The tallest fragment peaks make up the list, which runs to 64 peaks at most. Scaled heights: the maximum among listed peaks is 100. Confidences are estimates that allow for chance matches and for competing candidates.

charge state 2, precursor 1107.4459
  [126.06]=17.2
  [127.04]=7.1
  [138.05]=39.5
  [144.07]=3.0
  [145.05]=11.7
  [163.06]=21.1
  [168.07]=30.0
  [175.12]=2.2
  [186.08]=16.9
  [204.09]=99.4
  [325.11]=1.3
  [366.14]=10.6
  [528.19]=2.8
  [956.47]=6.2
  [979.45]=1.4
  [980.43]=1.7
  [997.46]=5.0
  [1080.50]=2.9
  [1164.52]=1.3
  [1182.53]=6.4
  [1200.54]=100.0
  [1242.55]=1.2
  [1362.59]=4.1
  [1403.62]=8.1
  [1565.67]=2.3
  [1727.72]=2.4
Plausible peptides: unidentified
Observed mass: 2212.877 Da

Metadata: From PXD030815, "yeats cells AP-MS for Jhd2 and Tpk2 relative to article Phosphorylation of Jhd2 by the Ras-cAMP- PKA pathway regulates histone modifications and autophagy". The analysed material came from Saccharomyces cerevisiae. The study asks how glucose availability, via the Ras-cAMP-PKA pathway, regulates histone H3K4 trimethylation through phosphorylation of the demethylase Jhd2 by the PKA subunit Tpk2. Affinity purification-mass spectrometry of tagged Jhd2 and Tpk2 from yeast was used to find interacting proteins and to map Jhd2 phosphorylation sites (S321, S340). Conditions of this sample: material: affinity-purified protein complexes from cell lysate; medium: YPD rich medium; time: grown to OD600 1.0; extract: anti-FLAG or IgG bead affinity purification, on-bead trypsin digest. Enzymatic digestion was performed using trypsin. These are HCD spectra acquired on Q Exactive HF.